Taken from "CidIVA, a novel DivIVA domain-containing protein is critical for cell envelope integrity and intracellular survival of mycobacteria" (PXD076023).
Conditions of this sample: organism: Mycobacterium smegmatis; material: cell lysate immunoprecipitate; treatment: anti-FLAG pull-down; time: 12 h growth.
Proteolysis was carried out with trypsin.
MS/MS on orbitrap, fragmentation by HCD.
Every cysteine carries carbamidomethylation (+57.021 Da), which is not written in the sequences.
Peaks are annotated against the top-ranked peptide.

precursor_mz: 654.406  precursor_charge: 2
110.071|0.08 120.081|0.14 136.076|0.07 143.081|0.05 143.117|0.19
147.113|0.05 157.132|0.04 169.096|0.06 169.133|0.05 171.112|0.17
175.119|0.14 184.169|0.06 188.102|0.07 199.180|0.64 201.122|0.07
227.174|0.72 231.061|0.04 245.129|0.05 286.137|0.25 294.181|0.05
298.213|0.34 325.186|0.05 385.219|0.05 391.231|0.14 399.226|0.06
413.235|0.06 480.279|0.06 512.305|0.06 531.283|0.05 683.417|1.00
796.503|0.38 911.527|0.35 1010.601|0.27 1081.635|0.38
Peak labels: int. AV-CO (143.117), int. PA (169.096), int. AV (171.112), y1 (175.119), a2 (199.180), b2 (227.174), int. AVD (286.137), b3 (298.213), y3-NH3 (385.219), int. LAVD (399.226), b5 (512.305), y6 (683.417), y7 (796.503), y8 (911.527), y9 (1010.601), y10 (1081.635)
Peptide: LLAVDIPALNLR (firm)
PTMs: none
Theoretical neutral mass: 1306.7973 Da
Intensity explained: 81%
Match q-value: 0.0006
Precursor neutral mass: 1306.797 Da
Residues whose order the peaks leave open: P7-L11